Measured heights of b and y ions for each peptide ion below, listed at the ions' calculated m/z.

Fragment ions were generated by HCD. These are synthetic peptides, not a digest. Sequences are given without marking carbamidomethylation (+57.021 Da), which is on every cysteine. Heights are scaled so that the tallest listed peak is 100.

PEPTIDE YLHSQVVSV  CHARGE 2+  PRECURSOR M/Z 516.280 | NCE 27
[
mz 118.0863; y 24; assignment y1
mz 205.1183; y 100; assignment y2
mz 277.1547; y 2; assignment b2
mz 304.1867; y 7; assignment y3
mz 315.1557; y 2; assignment b5++
mz 364.6899; y 5; assignment b6++
mz 414.2136; y 10; assignment b3
mz 414.2242; y 10; assignment b7++
mz 457.7402; y 10; assignment b8++
mz 501.2456; y 3; assignment b4
mz 629.3042; y 18; assignment b5
mz 728.3726; y 80; assignment b6
mz 827.4410; y 78; assignment b7
mz 914.4730; y 18; assignment b8
]

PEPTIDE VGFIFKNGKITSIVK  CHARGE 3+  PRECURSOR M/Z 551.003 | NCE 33
[
mz 147.1128; y 92; assignment y1
mz 157.0972; y 59; assignment b2
mz 246.1812; y 27; assignment y2
mz 304.1656; y 32; assignment b3
mz 330.7182; y 2; assignment y6++
mz 359.2653; y 4; assignment y3
mz 394.7657; y 2; assignment y7++
mz 417.2496; y 4; assignment b4
mz 446.2973; y 13; assignment y4
mz 480.2979; y 9; assignment y9++
mz 496.2898; y 6; assignment b9++
mz 544.3453; y 34; assignment y10++
mz 547.3450; y 27; assignment y5
mz 552.8318; y 3; assignment b10++
mz 603.3557; y 3; assignment b11++
mz 617.8795; y 97; assignment y11++
mz 660.4291; y 24; assignment y6
mz 674.4216; y 57; assignment y12++
mz 692.4130; y 9; assignment b6
mz 703.4138; y 21; assignment b13++
mz 747.9557; y 32; assignment y13++
mz 776.4665; y 100; assignment y14++
mz 845.5455; y 11; assignment y8
mz 863.4774; y 3; assignment b8
mz 959.5884; y 24; assignment y9
mz 991.5724; y 3; assignment b9
mz 1087.6833; y 8; assignment y10
mz 1234.7518; y 8; assignment y11
]

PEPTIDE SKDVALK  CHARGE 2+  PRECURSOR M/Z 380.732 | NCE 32
[
mz 147.1128; y 65; assignment y1
mz 216.1343; y 22; assignment b2
mz 260.1969; y 44; assignment y2
mz 331.1612; y 22; assignment b3
mz 331.2340; y 37; assignment y3
mz 337.2158; y 13; assignment y6++
mz 430.2296; y 8; assignment b4
mz 430.3024; y 26; assignment y4
mz 501.2667; y 13; assignment b5
mz 545.3293; y 100; assignment y5
mz 614.3508; y 3; assignment b6
mz 673.4243; y 6; assignment y6
]

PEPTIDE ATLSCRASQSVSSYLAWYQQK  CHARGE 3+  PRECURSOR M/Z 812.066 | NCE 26
[
mz 147.1128; y 15; assignment y1
mz 173.0921; y 8; assignment b2
mz 275.1714; y 7; assignment y2
mz 403.2299; y 13; assignment y3
mz 531.7535; y 22; assignment b10++
mz 566.2933; y 62; assignment y4
mz 581.2877; y 8; assignment b11++
mz 624.8037; y 15; assignment b12++
mz 637.3142; y 21; assignment y10++
mz 689.3399; y 6; assignment b6
mz 752.3726; y 58; assignment y5
mz 794.3937; y 16; assignment y13++
mz 806.3934; y 30; assignment b15++
mz 823.4097; y 100; assignment y6
mz 841.9120; y 9; assignment b16++
mz 847.4091; y 11; assignment b8
mz 936.4938; y 46; assignment y7
mz 975.4677; y 15; assignment b9
mz 1031.4941; y 8; assignment y17++
mz 1062.4996; y 20; assignment b10
mz 1075.0103; y 13; assignment y18++
mz 1099.5571; y 20; assignment y8
mz 1131.5522; y 13; assignment y19++
mz 1161.5681; y 22; assignment b11
mz 1186.5891; y 15; assignment y9
mz 1248.6001; y 10; assignment b12
mz 1273.6212; y 52; assignment y10
mz 1335.6321; y 9; assignment b13
mz 1682.8167; y 7; assignment b16
]

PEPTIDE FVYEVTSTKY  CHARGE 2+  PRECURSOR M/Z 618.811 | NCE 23
[
mz 182.0812; y 9; assignment y1
mz 247.1441; y 40; assignment b2
mz 310.1761; y 4; assignment y2
mz 410.2074; y 6; assignment b3
mz 411.2238; y 2; assignment y3
mz 495.7426; y 11; assignment y8++
mz 498.2558; y 7; assignment y4
mz 528.2740; y 4; assignment b9++
mz 539.2500; y 8; assignment b4
mz 599.3035; y 16; assignment y5
mz 638.3184; y 6; assignment b5
mz 698.3719; y 16; assignment y6
mz 739.3661; y 3; assignment b6
mz 826.3981; y 1; assignment b7
mz 827.4146; y 18; assignment y7
mz 927.4458; y 2; assignment b8
mz 990.4778; y 100; assignment y8
mz 1055.5408; y 4; assignment b9
mz 1089.5463; y 5; assignment y9
]

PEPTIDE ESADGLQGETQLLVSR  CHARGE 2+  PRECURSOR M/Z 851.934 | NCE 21
[
mz 175.1190; y 7; assignment y1
mz 217.0819; y 1; assignment b2
mz 262.1510; y 68; assignment y2
mz 288.1190; y 1; assignment b3
mz 361.2194; y 48; assignment y3
mz 403.1460; y 11; assignment b4
mz 460.1674; y 5; assignment b5
mz 474.3035; y 30; assignment y4
mz 565.8118; y 5; assignment y10++
mz 573.2515; y 24; assignment b6
mz 587.3875; y 17; assignment y5
mz 622.3539; y 2; assignment y11++
mz 650.8646; y 5; assignment y12++
mz 701.3101; y 29; assignment b7
mz 708.3781; y 12; assignment y13++
mz 715.4461; y 12; assignment y6
mz 743.8966; y 20; assignment y14++
mz 758.3315; y 4; assignment b8
mz 787.4127; y 1; assignment y15++
mz 816.4938; y 32; assignment y7
mz 887.3741; y 10; assignment b9
mz 945.5364; y 14; assignment y8
mz 988.4218; y 4; assignment b10
mz 1002.5579; y 100; assignment y9
mz 1116.4803; y 6; assignment b11
mz 1130.6165; y 60; assignment y10
mz 1229.5645; y 9; assignment b12
mz 1243.7004; y 5; assignment y11
mz 1300.7219; y 11; assignment y12
mz 1342.6486; y 12; assignment b13
mz 1415.7489; y 3; assignment y13
mz 1441.7169; y 12; assignment b14
]

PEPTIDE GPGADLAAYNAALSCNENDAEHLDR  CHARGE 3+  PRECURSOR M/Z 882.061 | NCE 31
[
mz 155.0815; y 39; assignment b2
mz 175.1190; y 54; assignment y1
mz 212.1030; y 52; assignment b3
mz 270.6481; y 15; assignment y4++
mz 283.1401; y 43; assignment b4
mz 290.1459; y 38; assignment y2
mz 335.1694; y 3; assignment y5++
mz 370.6879; y 10; assignment y6++
mz 398.1670; y 68; assignment b5
mz 403.2299; y 40; assignment y3
mz 428.2014; y 8; assignment y7++
mz 485.2229; y 12; assignment y8++
mz 511.2511; y 28; assignment b6
mz 540.2889; y 75; assignment y4
mz 549.7441; y 5; assignment y9++
mz 582.2882; y 32; assignment b7
mz 606.7656; y 9; assignment y10++
mz 653.3253; y 28; assignment b8
mz 669.3315; y 29; assignment y5
mz 686.7809; y 17; assignment y11++
mz 730.2969; y 33; assignment y12++
mz 740.3686; y 58; assignment y6
mz 786.8390; y 20; assignment y13++
mz 816.3887; y 16; assignment b9
mz 822.3575; y 21; assignment y14++
mz 855.3955; y 31; assignment y7
mz 857.8761; y 15; assignment y15++
mz 914.8976; y 23; assignment y16++
mz 930.4316; y 20; assignment b10
mz 969.4385; y 54; assignment y8
mz 996.4293; y 17; assignment y17++
mz 1001.4687; y 18; assignment b11
mz 1031.9478; y 28; assignment y18++
mz 1067.4663; y 31; assignment y19++
mz 1072.5059; y 18; assignment b12
mz 1098.4811; y 28; assignment y9
mz 1124.0084; y 11; assignment y20++
mz 1181.5219; y 12; assignment y21++
mz 1185.5898; y 5; assignment b13
mz 1212.5239; y 40; assignment y10
mz 1245.5511; y 11; assignment y23++
mz 1372.5546; y 40; assignment y11
mz 1459.5867; y 100; assignment y12
mz 1572.6707; y 37; assignment y13
mz 1643.7078; y 20; assignment y14
mz 1714.7450; y 5; assignment y15
]

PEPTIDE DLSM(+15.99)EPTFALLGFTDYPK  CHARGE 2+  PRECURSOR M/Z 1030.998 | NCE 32
[
mz 147.1128; y 7; assignment y1
mz 229.1183; y 17; assignment b2
mz 244.1656; y 56; assignment y2
mz 316.1503; y 18; assignment b3
mz 407.2289; y 26; assignment y3
mz 463.1857; y 10; assignment b4
mz 522.2559; y 10; assignment y4
mz 592.2283; y 14; assignment b5
mz 623.3035; y 27; assignment y5
mz 735.3874; y 6; assignment y13++
mz 770.3719; y 15; assignment y6
mz 790.3287; y 1; assignment b7
mz 827.3934; y 75; assignment y7
mz 937.3972; y 3; assignment b8
mz 940.4775; y 45; assignment y8
mz 1008.4343; y 5; assignment b9
mz 1053.5615; y 37; assignment y9
mz 1121.5183; y 2; assignment b10
mz 1124.5986; y 40; assignment y10
mz 1271.6670; y 18; assignment y11
mz 1372.7147; y 9; assignment y12
mz 1469.7675; y 100; assignment y13
mz 1598.8101; y 11; assignment y14
]

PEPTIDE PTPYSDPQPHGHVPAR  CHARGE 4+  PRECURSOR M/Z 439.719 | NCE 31
[
mz 172.1080; y 11; assignment y3++
mz 175.1190; y 18; assignment y1
mz 199.1077; y 28; assignment b2
mz 246.1561; y 5; assignment y2
mz 290.8279; y 3; assignment y8+++
mz 318.6824; y 6; assignment y6++
mz 343.2088; y 65; assignment y3
mz 365.8651; y 38; assignment y10+++
mz 387.2119; y 35; assignment y7++
mz 433.2180; y 3; assignment y12+++
mz 435.7383; y 100; assignment y8++
mz 442.2773; y 14; assignment y4
mz 459.2238; y 8; assignment b4
mz 519.9234; y 25; assignment y14+++
mz 548.2939; y 68; assignment y10++
mz 553.6060; y 5; assignment y15+++
mz 579.3362; y 12; assignment y5
mz 605.8074; y 7; assignment y11++
mz 636.3576; y 34; assignment y6
mz 649.3234; y 28; assignment y12++
mz 657.7968; y 4; assignment b12++
mz 661.2828; y 24; assignment b6
mz 730.8551; y 26; assignment y13++
mz 773.4165; y 8; assignment y7
mz 870.4693; y 24; assignment y8
]

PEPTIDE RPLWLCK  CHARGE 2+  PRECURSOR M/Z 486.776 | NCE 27
[
mz 147.1128; y 36; assignment y1
mz 254.1611; y 8; assignment b2
mz 277.1659; y 2; assignment b4++
mz 307.1435; y 62; assignment y2
mz 333.7079; y 4; assignment b5++
mz 367.2452; y 9; assignment b3
mz 408.7255; y 1; assignment y6++
mz 413.7233; y 2; assignment b6++
mz 420.2275; y 13; assignment y3
mz 553.3245; y 41; assignment b4
mz 606.3068; y 9; assignment y4
mz 666.4086; y 100; assignment b5
mz 719.3909; y 4; assignment y5
mz 816.4437; y 13; assignment y6
mz 826.4393; y 50; assignment b6
]

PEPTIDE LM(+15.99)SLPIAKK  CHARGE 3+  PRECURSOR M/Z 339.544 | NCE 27
[
mz 147.1128; y 29; assignment y1
mz 173.6261; y 4; assignment y3++
mz 261.1267; y 16; assignment b2
mz 275.2078; y 24; assignment y2
mz 278.6945; y 59; assignment y5++
mz 335.2365; y 3; assignment y6++
mz 346.2449; y 84; assignment y3
mz 348.1588; y 45; assignment b3
mz 378.7525; y 5; assignment y7++
mz 452.2702; y 20; assignment y8++
mz 459.3289; y 33; assignment y4
mz 461.2428; y 52; assignment b4
mz 556.3817; y 100; assignment y5
mz 558.2956; y 6; assignment b5
mz 669.4658; y 7; assignment y6
mz 756.4978; y 7; assignment y7
]